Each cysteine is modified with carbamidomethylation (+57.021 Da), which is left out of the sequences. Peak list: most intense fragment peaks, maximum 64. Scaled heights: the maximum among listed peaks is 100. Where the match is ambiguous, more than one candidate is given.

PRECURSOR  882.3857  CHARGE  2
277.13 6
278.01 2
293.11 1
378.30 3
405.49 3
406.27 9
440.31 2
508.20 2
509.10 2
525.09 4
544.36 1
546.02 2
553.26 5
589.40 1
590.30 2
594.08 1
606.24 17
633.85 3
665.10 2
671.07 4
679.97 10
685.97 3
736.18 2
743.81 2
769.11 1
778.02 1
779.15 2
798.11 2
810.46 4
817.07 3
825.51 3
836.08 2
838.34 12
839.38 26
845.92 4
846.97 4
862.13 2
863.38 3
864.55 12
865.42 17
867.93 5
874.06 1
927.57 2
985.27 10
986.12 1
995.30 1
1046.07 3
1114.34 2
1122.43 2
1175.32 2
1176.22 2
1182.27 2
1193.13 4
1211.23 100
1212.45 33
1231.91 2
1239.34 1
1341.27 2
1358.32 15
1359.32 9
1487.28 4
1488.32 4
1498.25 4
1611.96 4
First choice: IYEFPETDDEEENK(+6.02)
Est. probability: 0.99
Formula: C70[13C]6H108N16O32
Theoretical neutral mass: 1762.7517 Da
Precursor mass error: +2.9 ppm
Explained intensity: 47%
Precursor neutral mass: 1762.757 Da
Peak annotations:
277.13 6 "b(2)"
278.01 2 "none"
293.11 1 "none"
378.30 3 "none"
405.49 3 "none"
406.27 9 "b(3)"
440.31 2 "none"
508.20 2 "none"
509.10 2 "none"
525.09 4 "none"
544.36 1 "none"
546.02 2 "none"
553.26 5 "b(4)"
589.40 1 "none"
590.30 2 "none"
594.08 1 "none"
606.24 17 "y(10)++"
633.85 3 "none"
665.10 2 "none"
671.07 4 "none"
679.97 10 "y(11)++"
685.97 3 "none"
736.18 2 "none"
743.81 2 "none"
769.11 1 "none"
778.02 1 "none"
779.15 2 "none"
798.11 2 "none"
810.46 4 "none"
817.07 3 "none"
825.51 3 "none"
836.08 2 "none"
838.34 12 "none"
839.38 26 "none"
845.92 4 "none"
846.97 4 "none"
862.13 2 "b(7)-H2O"
863.38 3 "none"
864.55 12 "none"
865.42 17 "none"
867.93 5 "none"
874.06 1 "none"
927.57 2 "none"
985.27 10 "y(8)"
986.12 1 "y(8) M+1"
995.30 1 "b(8)"
1046.07 3 "none"
1114.34 2 "y(9)"
1122.43 2 "none"
1175.32 2 "none"
1176.22 2 "none"
1182.27 2 "none"
1193.13 4 "none"
1211.23 100 "y(10)"
1212.45 33 "none"
1231.91 2 "none"
1239.34 1 "b(10)"
1341.27 2 "none"
1358.32 15 "y(11)"
1359.32 9 "y(11) M+1"
1487.28 4 "none"
1488.32 4 "none"
1498.25 4 "none"
1611.96 4 "none"

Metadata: The sample material stems from Mus musculus. The sample: strain: TtT/GF; material: cultured cells; silac mix: vehicle (light) and SB431542 TGFβ receptor I inhibitor (heavy); fraction: fraction 17. The protease used was trypsin. Spectrometer: LTQ Orbitrap. MS2 resolution: low (0.5 m/z tolerance).